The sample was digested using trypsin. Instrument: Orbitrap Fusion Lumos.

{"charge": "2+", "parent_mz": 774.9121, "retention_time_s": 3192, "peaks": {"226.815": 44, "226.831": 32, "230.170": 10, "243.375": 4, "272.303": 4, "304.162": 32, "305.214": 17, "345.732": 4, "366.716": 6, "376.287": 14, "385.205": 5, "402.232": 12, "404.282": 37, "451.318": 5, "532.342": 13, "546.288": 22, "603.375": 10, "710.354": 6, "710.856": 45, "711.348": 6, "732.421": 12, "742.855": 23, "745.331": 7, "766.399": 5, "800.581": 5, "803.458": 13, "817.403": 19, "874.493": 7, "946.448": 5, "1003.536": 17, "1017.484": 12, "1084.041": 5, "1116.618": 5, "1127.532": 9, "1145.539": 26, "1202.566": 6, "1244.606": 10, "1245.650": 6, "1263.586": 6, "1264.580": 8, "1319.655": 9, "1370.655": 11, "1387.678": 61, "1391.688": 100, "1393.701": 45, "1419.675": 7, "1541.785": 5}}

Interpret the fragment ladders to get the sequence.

The precursor, m/z 774.9121 with charge state 2+, has neutral mass 1547.810 Da.

Here is the y series, read from the C-terminus and starting from water plus a proton (19.018):
y2 304.162: +285.144 = maybe E + R, or V + W; order not shown
y4 546.288: +242.126 = maybe E + L/I; order not shown
y(n) 817.403: +271.115 = maybe D + R; order not shown
y(n) 946.448: +129.045 = perhaps E
y(n) 1017.484: +71.036 = A
y(n) 1145.539: +128.055 = Q
The last y ion falls 403.28 short of MH+, which corresponds to V with the terminal +304.21

b ladder, read from the N-terminal end, beginning with a proton (1.007):
b1 404.282: +403.275 = V with the terminal +304.21
b2 532.342: +128.060 = Q
b3 603.375: +71.033 = A
b4 732.421: +129.046 = perhaps E
b5 803.458: +71.037 = A
b6 874.493: +71.035 = A
b7 1003.536: +129.043 = E
b8 1116.618: +113.082 = L/I
MH+ minus water minus the last b ion: 414.19 = a gap of unknown composition

b 1116.618 plus y 304.162 differs from the neutral mass plus two protons by 129.04 = E

From these steps alone: (+304.21)-VQA<129.046>AAELE<285.144>. L stands for leucine or isoleucine, which have the same mass.

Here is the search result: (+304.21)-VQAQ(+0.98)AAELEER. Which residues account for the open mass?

129.046 Da is Q(+0.98), whose residues add up to 129.043.
285.144 Da is ER, whose residues add up to 285.144.
Calculated mass 1547.812 Da; observed 1547.810 Da.

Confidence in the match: high, 99%
Assigned peaks: 304.16 y2, 546.29 y4, 817.40 y7, 946.45 y8, 1017.48 y9, 1145.54 y10, 404.28 b1, 532.34 b2, 603.38 b3, 732.42 b4, 803.46 b5, 874.49 b6, 1003.54 b7, 1116.62 b8, 1127.53 y10-H2O, 376.29 a1, 766.40 parent-NH3 2+, 385.21 internal AAEL, 305.21 tag ion